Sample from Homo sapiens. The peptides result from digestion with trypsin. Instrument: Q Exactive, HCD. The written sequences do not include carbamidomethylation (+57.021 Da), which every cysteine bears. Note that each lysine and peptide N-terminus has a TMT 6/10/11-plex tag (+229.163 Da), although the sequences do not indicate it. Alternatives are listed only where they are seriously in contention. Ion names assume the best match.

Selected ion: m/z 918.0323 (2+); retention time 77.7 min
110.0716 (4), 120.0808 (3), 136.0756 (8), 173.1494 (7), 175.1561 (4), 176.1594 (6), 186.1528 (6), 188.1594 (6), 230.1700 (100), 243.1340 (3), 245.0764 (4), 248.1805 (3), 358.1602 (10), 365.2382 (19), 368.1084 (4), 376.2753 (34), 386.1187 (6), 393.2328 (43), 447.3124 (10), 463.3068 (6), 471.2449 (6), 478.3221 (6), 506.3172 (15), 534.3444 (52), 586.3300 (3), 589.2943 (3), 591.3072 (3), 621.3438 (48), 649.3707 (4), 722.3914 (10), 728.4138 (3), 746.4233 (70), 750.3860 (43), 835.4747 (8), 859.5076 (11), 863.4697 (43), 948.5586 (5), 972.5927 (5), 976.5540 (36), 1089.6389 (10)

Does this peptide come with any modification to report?
Nope.

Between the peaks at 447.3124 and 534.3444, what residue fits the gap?
Difference 87.0320, in line with serine (S) (residue mass 87.0320).

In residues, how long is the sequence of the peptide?
Length: 12 residues.

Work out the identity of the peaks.
136.0756 imm(Y), 230.1700 whole tag, 243.1340 internal-EL, 245.0764 internal-DE, 358.1602 internal-IDE, 365.2382 a_1, 376.2753 y_1, 393.2328 b_1, 447.3124 y_2, 471.2449 internal-IDEL, 478.3221 a_2, 506.3172 b_2, 534.3444 y_3, 621.3438 b_3, 649.3707 y_4, 722.3914 a_4, 728.4138 y_5-H2O, 746.4233 y_5, 750.3860 b_4, 835.4747 a_5, 859.5076 y_6, 863.4697 b_5, 948.5586 a_6, 972.5927 y_7, 976.5540 b_6, 1089.6389 b_7

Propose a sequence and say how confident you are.
#1 YIDELLIPDSAK: high

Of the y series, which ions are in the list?
y1, y2, y3, y4, y5, y6 and y7.

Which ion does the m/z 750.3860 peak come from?
The peak at m/z 750.3860 is assigned to b_4, which represents the first 4 residues (YIDE), charge 1+.